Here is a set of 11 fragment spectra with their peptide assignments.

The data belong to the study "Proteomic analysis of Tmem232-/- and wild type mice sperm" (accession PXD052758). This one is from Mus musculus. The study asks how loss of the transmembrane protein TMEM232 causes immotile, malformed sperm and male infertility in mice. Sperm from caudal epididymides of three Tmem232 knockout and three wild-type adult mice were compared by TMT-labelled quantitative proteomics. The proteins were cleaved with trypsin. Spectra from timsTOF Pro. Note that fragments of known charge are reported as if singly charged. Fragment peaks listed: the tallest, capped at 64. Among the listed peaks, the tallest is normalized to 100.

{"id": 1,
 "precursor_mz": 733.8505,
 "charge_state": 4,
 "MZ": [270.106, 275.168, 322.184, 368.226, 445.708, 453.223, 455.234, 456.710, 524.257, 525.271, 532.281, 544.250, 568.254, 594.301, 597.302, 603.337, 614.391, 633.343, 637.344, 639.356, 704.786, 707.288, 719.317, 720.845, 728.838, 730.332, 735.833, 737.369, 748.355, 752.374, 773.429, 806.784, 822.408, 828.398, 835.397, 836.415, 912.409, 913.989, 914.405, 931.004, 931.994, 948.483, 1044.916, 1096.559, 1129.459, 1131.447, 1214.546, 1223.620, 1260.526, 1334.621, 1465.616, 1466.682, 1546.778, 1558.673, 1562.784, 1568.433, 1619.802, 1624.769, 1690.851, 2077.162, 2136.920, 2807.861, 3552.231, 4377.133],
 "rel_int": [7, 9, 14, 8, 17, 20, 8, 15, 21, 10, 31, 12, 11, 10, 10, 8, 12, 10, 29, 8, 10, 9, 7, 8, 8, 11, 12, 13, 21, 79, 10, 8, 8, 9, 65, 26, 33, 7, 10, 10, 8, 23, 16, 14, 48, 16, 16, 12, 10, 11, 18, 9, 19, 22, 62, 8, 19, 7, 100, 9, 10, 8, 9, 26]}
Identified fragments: 532.281 y4, 633.343 y5, 748.355 y6, 835.397 y7, 948.483 y8, 1223.620 y10, 1562.784 y13, 1619.802 y14, 1690.851 y15, 322.184 b3, 453.223 b4, 524.257 b5, 637.344 b6, 752.374 b7, 912.409 b8, 456.710 b8^2, 1129.459 b10, 1334.621 y11-H2O, 1466.682 precursor^2
Suggested sequence: AIHMALDC(cam)C(cam)GIAGPLEQFISDTC(cam)PKK (confidence 99%)
Elemental formula: C125H202N34O39S4; Calculated mass: 2931.3751 Da; Matched intensity: 55%

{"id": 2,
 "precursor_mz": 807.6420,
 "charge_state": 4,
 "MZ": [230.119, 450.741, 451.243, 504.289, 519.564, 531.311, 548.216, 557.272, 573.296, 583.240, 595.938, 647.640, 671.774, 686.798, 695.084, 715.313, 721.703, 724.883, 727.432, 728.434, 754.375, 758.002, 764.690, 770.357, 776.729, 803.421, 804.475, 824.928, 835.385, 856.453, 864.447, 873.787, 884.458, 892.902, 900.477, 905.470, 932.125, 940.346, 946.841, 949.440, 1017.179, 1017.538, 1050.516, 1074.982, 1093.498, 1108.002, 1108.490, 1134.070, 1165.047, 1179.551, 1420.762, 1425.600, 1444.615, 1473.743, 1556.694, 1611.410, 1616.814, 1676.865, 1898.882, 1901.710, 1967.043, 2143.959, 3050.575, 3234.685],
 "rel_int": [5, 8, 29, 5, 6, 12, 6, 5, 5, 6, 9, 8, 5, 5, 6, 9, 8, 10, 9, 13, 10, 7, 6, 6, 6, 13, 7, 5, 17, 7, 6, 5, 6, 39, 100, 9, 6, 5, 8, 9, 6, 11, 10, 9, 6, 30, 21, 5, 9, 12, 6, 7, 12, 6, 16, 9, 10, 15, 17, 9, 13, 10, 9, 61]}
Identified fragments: 803.421 y8, 900.477 y9, 450.741 y9^2, 671.774 b12^2, 1556.694 b14, 519.564 b14^3, 835.385 b15^2, 557.272 b15^3, 892.902 b16^2, 949.440 b17^2, 2143.959 b19, 715.313 b19^3, 1108.002 b20^2, 884.458 y17-NH3^2, 548.216 b10-H2O^2, 1425.600 b13-H2O
Suggested sequence: AC(cam)C(cam)KPGSHSQQTTLLDLMDALPSSGPVTQK (confidence 90%)
Elemental formula: C134H223N39O47S3; Calculated mass: 3226.5421 Da; Matched intensity: 37%

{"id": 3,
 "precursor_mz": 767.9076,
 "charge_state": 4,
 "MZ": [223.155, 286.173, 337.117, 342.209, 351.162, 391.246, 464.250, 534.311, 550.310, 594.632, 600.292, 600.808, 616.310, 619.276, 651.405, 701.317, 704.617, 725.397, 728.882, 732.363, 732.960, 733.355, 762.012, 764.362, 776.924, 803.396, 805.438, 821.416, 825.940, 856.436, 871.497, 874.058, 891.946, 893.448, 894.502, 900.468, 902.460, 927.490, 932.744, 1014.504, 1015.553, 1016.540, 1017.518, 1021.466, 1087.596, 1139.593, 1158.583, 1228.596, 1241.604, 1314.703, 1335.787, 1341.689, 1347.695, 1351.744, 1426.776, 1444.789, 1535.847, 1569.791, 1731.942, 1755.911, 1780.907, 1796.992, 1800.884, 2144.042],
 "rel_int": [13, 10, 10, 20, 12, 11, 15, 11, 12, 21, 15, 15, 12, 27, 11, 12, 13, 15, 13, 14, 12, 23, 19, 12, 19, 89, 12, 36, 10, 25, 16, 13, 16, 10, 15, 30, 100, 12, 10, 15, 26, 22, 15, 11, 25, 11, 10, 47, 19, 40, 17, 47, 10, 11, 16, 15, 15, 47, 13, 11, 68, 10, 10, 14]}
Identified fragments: 619.276 y4, 732.363 y5, 803.396 y6, 902.460 y7, 1015.553 y8, 1228.596 b11, 1341.689 b12, 1569.791 b14, 856.436 b16^2, 1780.907 b17-H2O
Suggested sequence: VDLHLLNHDGNIIDAASIAAIVALC(cam)HFR (confidence 90%)
Elemental formula: C136H218N40O39S; Calculated mass: 3067.6026 Da; Matched intensity: 38%

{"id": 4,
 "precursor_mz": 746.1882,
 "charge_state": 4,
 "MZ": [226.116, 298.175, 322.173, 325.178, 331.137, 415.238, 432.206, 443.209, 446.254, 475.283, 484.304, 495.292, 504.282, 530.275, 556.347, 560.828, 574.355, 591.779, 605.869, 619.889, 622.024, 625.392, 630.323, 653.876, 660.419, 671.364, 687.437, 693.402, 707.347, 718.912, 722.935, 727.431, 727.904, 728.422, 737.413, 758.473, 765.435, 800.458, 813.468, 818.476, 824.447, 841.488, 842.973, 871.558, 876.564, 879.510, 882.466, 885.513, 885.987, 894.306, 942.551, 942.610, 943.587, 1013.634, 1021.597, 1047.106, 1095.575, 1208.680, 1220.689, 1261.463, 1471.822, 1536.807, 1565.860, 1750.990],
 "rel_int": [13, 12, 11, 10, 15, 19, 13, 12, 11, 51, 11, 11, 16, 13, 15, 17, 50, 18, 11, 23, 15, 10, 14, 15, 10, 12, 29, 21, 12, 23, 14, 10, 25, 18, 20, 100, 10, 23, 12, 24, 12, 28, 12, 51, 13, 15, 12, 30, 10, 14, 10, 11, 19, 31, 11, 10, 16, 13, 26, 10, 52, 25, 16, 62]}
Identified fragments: 475.283 y5, 574.355 y6, 687.437 y7, 758.473 y8, 871.558 y9, 1013.634 y11, 1471.822 b13, 841.488 b15^2, 556.347 y6-H2O, 504.282 b9-H2O^2, 560.828 b10-H2O^2, 1220.689 b11-NH3, 727.904 b13-NH3^2, 1750.990 b16-H2O, 298.175 internal-SPL
Suggested sequence: LALKNQDKNIVFSPLSISAALALVSLGAK (confidence 90%)
Elemental formula: C136H233N35O39; Calculated mass: 2980.7325 Da; Matched intensity: 44%

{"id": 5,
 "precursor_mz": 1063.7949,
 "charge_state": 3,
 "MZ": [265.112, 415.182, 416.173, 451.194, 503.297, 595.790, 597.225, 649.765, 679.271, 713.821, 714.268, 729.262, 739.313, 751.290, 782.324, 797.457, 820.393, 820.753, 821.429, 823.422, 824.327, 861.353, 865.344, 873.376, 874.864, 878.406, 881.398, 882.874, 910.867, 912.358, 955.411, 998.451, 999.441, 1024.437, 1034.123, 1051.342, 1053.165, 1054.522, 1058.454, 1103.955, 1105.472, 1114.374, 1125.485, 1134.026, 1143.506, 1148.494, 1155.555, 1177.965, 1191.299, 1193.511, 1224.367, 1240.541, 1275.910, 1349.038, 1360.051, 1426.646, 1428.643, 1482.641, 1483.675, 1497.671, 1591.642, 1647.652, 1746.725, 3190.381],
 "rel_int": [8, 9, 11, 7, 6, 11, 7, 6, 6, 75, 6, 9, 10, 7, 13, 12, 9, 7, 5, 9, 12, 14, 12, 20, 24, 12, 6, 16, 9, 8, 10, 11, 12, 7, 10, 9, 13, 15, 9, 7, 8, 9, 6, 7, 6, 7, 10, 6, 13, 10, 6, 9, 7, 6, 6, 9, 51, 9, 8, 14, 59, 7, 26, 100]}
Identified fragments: 503.297 y4, 1143.506 y9, 1426.646 y11, 713.821 y11^2, 1497.671 y12, 1134.026 y19^2, 1193.511 b9, 1591.642 b13, 1103.955 b18^2, 1125.485 y9-H2O, 1746.725 b15-NH3, 873.376 b15-H2O^2
Suggested sequence: NLEENYC(cam)RNPDGETAPWC(cam)YTTDSQLR (confidence 90%)
Elemental formula: C133H197N39O49S2; Calculated mass: 3188.3564 Da; Matched intensity: 28%

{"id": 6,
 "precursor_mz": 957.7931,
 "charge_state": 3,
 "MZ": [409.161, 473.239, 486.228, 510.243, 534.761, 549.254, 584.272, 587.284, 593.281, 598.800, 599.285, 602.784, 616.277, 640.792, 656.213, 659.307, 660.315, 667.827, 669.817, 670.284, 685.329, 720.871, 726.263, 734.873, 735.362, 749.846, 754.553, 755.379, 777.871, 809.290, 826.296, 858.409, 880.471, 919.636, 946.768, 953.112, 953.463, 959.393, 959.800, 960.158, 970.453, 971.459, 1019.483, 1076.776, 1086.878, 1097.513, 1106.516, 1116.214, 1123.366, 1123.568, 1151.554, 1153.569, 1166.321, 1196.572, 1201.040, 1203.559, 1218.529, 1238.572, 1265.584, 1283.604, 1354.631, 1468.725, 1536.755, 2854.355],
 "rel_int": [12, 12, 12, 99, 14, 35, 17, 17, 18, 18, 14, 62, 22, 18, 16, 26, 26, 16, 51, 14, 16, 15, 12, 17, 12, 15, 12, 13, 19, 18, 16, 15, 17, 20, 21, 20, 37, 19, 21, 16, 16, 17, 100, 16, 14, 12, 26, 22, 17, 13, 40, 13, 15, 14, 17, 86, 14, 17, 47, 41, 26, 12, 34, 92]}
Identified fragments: 1019.483 y10, 510.243 y10^2, 1106.516 y11, 1203.559 y12, 659.307 y13^2, 1097.513 b9, 549.254 b9^2, 1196.572 b10, 1283.604 b11, 1354.631 b12, 777.871 b14^2, 593.281 y12-H2O^2, 1265.584 b11-H2O, 1536.755 b14-H2O, 616.277 internal-PC(cam)ASVT
Suggested sequence: LWTHTSDQQVSAISNPSPC(cam)ASVTAEGK (confidence 90%)
Elemental formula: C121H191N35O44S; Calculated mass: 2870.3505 Da; Matched intensity: 38%

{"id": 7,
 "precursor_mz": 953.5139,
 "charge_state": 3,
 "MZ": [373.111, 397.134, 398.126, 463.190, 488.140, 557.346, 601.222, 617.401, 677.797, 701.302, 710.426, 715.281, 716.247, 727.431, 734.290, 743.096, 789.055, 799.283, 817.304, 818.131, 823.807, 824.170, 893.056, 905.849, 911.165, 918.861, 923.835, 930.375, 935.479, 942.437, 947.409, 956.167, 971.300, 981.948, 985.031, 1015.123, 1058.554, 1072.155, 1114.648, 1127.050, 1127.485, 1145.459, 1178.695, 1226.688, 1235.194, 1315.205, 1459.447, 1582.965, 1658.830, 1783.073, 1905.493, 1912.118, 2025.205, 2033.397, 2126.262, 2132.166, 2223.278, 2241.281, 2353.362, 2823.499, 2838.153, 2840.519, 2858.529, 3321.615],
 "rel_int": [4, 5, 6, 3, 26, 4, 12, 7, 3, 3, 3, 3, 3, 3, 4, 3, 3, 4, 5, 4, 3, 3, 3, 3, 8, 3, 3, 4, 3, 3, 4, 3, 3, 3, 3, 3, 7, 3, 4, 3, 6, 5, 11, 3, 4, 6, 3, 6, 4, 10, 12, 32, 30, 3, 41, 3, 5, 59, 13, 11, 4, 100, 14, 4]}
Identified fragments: 617.401 y5, 557.346 y9^2, 1582.965 y14, 1783.073 y16, 1912.118 y17, 2025.205 y18, 2126.262 y19, 2241.281 y20, 1235.194 y22^2, 823.807 y22^3, 1315.205 y23^2, 947.409 b8, 2223.278 y20-H2O, 1226.688 y22-NH3^2, 373.111 b3-NH3, 488.140 b4-NH3, 601.222 b5-NH3, 716.247 b6-NH3, 817.304 b7-NH3, 930.375 b8-NH3, 1145.459 b10-H2O, 2858.529 precursor
Suggested sequence: QTC(cam)DLDTLESLLLTAADRPKPLLFK (confidence 90%)
Elemental formula: C127H212N32O40S; Calculated mass: 2857.5259 Da; Matched intensity: 51%

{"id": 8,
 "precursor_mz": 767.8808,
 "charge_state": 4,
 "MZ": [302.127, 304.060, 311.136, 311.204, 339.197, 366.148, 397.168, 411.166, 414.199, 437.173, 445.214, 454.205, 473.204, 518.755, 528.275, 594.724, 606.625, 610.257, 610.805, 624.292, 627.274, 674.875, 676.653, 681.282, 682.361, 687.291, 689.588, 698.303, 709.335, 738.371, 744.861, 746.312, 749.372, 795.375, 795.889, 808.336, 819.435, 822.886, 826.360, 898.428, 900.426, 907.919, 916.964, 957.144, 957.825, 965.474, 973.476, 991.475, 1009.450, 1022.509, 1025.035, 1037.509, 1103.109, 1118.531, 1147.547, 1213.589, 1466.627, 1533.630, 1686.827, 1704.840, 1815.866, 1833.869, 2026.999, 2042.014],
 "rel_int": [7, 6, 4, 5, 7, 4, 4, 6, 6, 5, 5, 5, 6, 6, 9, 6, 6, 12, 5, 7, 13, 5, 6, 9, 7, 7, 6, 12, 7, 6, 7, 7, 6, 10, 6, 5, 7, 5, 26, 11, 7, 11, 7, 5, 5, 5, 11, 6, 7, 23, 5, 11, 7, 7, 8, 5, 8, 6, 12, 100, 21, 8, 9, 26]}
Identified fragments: 682.361 y6, 819.435 y7, 1704.840 y15, 916.964 y16^2, 973.476 y17^2, 898.428 b9, 965.474 b27^3, 528.275 y5-NH3, 744.861 y13-H2O^2, 795.375 y14-H2O^2, 795.889 y14-NH3^2, 1686.827 y15-H2O, 1815.866 y16-NH3, 1009.450 b10-NH3, 414.199 internal-QPTS, 627.274 internal-PNNTAE
Suggested sequence: VTPNNTAEAQPLQPTSDLKEDHHEIGAR (confidence 90%)
Elemental formula: C129H206N40O47; Calculated mass: 3067.4959 Da; Matched intensity: 39%

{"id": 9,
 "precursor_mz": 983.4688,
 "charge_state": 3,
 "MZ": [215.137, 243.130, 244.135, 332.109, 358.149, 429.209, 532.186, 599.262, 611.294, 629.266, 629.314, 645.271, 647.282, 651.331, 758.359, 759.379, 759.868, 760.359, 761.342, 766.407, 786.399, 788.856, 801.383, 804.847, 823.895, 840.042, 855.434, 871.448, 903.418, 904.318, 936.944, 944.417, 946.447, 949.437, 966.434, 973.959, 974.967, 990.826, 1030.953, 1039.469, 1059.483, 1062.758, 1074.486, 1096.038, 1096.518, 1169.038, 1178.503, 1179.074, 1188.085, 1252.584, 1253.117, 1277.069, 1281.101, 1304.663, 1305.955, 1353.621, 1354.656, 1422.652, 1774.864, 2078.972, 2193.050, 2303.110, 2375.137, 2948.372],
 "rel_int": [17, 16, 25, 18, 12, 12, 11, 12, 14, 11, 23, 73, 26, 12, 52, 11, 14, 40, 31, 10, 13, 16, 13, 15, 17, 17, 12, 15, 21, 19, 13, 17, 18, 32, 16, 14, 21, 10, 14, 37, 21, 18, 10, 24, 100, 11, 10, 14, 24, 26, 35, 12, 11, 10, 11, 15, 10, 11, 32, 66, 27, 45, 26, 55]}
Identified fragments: 801.383 y7, 759.868 y14^2, 823.895 y15^2, 1774.864 y17, 973.959 y19^2, 1039.469 y20^2, 1096.038 y21^2, 2375.137 y23, 1188.085 y23^2, 1252.584 y24^2, 1353.621 y26^2, 243.130 b2, 645.271 b6, 758.359 b7, 871.448 b8, 1059.483 b10, 936.944 y18-NH3^2, 1030.953 y20-NH3^2, 1179.074 y23-H2O^2, 215.137 a2, 2948.372 precursor, 332.109 internal-EDS
Suggested sequence: LEDSEAILMGDGAKPGVSETFSSHDDIK (confidence 90%)
Elemental formula: C125H198N32O48S; Calculated mass: 2947.3757 Da; Matched intensity: 39%

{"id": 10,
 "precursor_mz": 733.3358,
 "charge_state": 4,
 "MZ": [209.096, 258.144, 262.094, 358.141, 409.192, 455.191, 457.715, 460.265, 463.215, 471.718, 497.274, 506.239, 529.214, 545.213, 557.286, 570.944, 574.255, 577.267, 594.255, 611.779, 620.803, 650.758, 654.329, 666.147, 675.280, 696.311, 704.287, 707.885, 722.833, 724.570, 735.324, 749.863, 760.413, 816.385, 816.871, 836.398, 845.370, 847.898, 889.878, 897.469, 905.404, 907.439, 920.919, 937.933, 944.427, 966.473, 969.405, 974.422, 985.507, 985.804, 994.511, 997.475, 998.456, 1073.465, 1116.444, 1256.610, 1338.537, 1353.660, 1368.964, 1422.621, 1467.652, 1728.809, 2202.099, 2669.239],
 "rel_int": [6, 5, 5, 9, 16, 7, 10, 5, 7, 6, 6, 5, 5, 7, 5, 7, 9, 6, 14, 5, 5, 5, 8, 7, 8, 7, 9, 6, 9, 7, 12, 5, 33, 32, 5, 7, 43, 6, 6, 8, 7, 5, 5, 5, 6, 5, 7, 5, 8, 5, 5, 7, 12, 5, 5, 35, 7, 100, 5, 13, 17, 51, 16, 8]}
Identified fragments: 760.413 y8, 897.469 y9, 1256.610 y13, 1353.660 y14, 506.239 y15^3, 816.385 y16^2, 1728.809 y17, 905.404 y26^3, 675.280 b6, 845.370 b8, 471.718 b9^2, 1073.465 b10, 966.473 y10-H2O, 749.863 y15-H2O^2, 920.919 y18-NH3^2, 358.141 internal-PME, 455.191 internal-PMEP
Suggested sequence: SESYHAGLPMEPDYPGSQSHPGFAGVGR (confidence 90%)
Elemental formula: C128H184N36O42S; Calculated mass: 2929.3090 Da; Matched intensity: 51%

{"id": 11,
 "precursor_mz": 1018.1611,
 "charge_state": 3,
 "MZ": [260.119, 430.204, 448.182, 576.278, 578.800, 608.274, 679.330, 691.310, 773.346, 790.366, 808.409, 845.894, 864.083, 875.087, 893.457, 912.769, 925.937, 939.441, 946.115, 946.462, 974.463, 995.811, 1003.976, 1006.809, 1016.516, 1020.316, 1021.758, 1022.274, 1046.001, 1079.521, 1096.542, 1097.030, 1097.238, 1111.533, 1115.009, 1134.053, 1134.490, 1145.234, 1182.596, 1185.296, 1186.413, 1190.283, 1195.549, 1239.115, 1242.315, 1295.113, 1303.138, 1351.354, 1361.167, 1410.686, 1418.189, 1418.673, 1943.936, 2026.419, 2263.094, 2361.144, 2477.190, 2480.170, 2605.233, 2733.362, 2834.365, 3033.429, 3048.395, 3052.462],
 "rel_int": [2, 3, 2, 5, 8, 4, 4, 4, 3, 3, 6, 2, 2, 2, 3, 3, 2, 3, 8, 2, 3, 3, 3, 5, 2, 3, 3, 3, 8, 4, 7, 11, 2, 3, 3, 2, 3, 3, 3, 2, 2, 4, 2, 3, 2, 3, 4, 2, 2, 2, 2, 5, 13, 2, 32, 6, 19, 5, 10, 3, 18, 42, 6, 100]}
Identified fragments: 946.462 y8, 578.800 y10^2, 1943.936 y18, 1046.001 y19^2, 1096.542 y20^2, 2263.094 y21, 2477.190 y23, 1239.115 y23^2, 2605.233 y24, 1303.138 y24^2, 2834.365 y26, 576.278 b5, 691.310 b6, 790.366 b7, 430.204 b4-H2O, 773.346 b7-NH3, 3052.462 precursor
Suggested sequence: AFTQQDVATFSELTGDANPLHLSEDFAK (confidence 90%)
Elemental formula: C135H202N34O47; Calculated mass: 3051.4462 Da; Matched intensity: 55%